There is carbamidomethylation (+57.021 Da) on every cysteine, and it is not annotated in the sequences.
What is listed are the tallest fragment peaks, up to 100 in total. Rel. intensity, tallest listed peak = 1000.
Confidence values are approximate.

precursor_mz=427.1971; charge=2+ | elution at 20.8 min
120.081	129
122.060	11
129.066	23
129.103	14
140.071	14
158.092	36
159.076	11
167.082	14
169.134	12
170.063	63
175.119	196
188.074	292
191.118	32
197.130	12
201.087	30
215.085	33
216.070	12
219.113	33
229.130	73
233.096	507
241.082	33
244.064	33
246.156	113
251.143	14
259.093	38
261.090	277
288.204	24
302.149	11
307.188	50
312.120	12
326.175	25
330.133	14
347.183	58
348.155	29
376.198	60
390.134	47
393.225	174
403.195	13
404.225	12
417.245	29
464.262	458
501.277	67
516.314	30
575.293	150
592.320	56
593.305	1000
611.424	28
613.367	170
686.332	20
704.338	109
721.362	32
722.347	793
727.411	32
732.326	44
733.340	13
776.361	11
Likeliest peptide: MEQ[Deamidated]AFAR (near certain, 99%)
Modifications: deamidation on Q3
Formula: C36H56N10O12S
Calculated mass: 852.3800 Da
Intensity explained: 75%
Organism: Homo sapiens
Peaks accounted for: immonium F = 120.08, y1-NH3 = 158.09, y1 = 175.12, AF-CO internal = 191.12, Q[Deamidated]A internal = 201.09, AF internal = 219.11, y2-NH3 = 229.13, a2 = 233.10, EQ[Deamidated]-H2O internal = 241.08, y2 = 246.16, EQ[Deamidated] internal = 259.09, b2 = 261.09, EQ[Deamidated]A-H2O internal = 312.12, EQ[Deamidated]A internal = 330.13, Q[Deamidated]AF internal = 348.16, y3-NH3 = 376.20, b3 = 390.13, y3 = 393.23, y4 = 464.26, y5 = 593.31, y6-H2O = 704.34, y6 = 722.35

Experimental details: This sample is of Homo sapiens origin. The sample was digested using trypsin. The fragmentation method was HCD.